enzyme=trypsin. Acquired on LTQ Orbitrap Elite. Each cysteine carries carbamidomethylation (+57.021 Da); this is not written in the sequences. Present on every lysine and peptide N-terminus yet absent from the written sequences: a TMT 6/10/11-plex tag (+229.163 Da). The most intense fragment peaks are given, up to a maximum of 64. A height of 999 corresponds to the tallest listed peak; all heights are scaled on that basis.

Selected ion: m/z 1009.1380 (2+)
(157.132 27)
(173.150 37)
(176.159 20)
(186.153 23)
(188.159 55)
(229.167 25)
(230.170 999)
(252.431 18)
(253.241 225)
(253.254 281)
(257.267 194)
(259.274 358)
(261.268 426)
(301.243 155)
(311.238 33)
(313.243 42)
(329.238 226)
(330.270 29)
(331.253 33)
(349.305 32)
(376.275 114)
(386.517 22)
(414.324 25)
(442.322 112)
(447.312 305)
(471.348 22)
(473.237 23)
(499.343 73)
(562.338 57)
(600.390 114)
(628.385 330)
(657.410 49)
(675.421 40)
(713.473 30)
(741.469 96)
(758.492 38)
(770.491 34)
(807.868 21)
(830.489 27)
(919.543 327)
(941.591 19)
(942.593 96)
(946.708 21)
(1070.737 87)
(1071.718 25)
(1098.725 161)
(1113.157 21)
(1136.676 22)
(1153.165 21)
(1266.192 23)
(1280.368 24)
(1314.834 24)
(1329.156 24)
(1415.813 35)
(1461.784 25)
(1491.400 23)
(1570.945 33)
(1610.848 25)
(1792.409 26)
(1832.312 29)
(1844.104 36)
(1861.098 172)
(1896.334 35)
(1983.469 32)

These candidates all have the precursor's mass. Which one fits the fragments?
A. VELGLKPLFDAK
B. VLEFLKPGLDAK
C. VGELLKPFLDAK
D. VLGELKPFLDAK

D - VLGELKPFLDAK. The counts of b and y ions that match are 9 for A, 7 for B, 10 for C and 12 for D.

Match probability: 0.99
Annotation: 376.275 -> y1, 447.312 -> y2, 562.338 -> y3, 675.421 -> y4, 919.543 -> y6, 329.238 -> b1, 442.322 -> b2, 499.343 -> b3, 628.385 -> b4, 741.469 -> b5, 1098.725 -> b6, 1570.945 -> b10, 657.410 -> y4-H2O, 301.243 -> a1, 414.324 -> a2, 471.348 -> a3, 600.390 -> a4, 713.473 -> a5, 1070.737 -> a6, 473.237 -> internal PFLD, 230.170 -> intact tag